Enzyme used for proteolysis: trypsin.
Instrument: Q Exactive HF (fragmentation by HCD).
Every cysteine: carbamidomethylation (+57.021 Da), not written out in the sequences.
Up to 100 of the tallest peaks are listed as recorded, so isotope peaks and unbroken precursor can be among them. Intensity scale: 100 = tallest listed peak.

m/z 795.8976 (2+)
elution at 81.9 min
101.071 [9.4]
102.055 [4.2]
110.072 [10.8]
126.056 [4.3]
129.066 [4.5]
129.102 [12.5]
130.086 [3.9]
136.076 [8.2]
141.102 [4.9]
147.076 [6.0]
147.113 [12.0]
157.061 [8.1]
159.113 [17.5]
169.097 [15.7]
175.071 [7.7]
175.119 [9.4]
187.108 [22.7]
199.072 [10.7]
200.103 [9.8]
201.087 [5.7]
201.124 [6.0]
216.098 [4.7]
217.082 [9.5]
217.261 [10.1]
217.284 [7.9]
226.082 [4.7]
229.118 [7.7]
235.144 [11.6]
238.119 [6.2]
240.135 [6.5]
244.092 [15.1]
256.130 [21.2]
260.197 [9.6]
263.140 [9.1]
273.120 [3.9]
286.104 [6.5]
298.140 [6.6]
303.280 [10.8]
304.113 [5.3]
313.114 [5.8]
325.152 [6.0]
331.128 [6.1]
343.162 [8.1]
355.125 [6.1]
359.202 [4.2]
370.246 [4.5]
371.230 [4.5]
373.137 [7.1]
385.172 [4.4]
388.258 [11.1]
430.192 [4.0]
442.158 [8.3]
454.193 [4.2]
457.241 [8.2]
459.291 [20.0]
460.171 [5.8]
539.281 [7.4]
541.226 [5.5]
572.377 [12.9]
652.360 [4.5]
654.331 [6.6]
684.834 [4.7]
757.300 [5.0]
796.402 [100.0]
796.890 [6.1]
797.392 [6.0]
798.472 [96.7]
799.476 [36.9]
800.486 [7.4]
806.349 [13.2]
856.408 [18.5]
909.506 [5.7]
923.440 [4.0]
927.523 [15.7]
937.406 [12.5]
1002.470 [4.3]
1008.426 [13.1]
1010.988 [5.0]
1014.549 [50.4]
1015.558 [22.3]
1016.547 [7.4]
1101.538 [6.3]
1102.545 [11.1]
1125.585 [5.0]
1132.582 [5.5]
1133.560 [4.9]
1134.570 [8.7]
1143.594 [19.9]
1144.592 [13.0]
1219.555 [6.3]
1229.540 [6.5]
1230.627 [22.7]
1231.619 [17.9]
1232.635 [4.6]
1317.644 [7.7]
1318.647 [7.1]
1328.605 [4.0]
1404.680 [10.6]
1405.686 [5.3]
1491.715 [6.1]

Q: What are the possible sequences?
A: VSSSSESEPELAQLK - very high

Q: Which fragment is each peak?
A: immonium Q 101.071, immonium E 102.055, y1-H2O 129.102, y1-NH3 130.086, internal SS-CO 147.076, y1 147.113, internal SS-H2O 157.061, a2 159.113, b2-H2O 169.097, internal SS 175.071, b2 187.108, internal SE-H2O 199.072, internal AQ 200.103, internal SE 217.082, b3-H2O 256.130, y2 260.197, internal SSE-H2O 286.104, internal SSE 304.113, b4-H2O 343.162, y3-H2O 370.246, y3-NH3 371.230, y3 388.258, b5-H2O 430.192, y4 459.291, internal PELAQ 539.281, y5 572.377, y7 798.472, y7 isotope 799.476, y7 2nd isotope 800.486, y8-H2O 909.506, y8 927.523, y9 1014.549, y9 isotope 1015.558, y10-H2O 1125.585, y10 1143.594, y10 isotope 1144.592, y11 1230.627, y12 1317.644, y12 isotope 1318.647, y13 1404.680, y13 isotope 1405.686, y14 1491.715

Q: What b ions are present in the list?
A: b2.